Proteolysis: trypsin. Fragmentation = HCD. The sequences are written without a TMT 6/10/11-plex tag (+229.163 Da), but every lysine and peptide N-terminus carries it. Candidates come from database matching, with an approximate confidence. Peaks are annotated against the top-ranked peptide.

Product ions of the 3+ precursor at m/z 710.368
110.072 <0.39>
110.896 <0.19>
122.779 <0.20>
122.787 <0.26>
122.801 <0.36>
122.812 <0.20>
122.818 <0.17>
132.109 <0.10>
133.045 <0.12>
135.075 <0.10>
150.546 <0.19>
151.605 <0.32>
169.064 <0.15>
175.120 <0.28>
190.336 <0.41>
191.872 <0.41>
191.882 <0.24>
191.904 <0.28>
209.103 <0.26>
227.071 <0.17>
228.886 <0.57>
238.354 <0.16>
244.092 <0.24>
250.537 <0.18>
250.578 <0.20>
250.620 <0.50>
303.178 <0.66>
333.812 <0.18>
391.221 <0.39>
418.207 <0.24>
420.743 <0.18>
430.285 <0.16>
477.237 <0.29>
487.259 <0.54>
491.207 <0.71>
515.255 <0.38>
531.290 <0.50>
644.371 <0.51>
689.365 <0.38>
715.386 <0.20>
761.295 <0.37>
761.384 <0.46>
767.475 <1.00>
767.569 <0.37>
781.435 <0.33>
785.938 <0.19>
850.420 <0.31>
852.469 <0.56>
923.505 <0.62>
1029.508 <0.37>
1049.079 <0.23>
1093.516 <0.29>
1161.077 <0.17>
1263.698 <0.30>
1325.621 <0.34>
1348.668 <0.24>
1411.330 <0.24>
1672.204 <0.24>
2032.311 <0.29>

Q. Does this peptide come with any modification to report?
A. Yes - oxidation on M3.

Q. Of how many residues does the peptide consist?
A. 18 residues long.

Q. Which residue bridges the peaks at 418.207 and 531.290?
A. For a gap of 113.083, the match is leucine or isoleucine (L/I), with residue mass 113.084.

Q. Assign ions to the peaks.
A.
y1: 175.120
y3: 303.178
y4: 418.207
y5: 531.290
y6: 644.371
y7: 781.435
y7++: 391.221
y8: 852.469
y9: 923.505
b2: 430.285
b6: 850.420
b8: 1093.516
b11: 1348.668
b5-CH4SO: 715.386
b8-CH4SO: 1029.508
internal-DAG: 244.092
imm H: 110.072

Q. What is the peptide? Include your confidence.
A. LSM(+15.99)DSAQDIAAHLLDAGR [almost certain, 99%]

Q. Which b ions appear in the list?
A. b2, b6, b8 and b11.

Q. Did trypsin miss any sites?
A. No missed sites.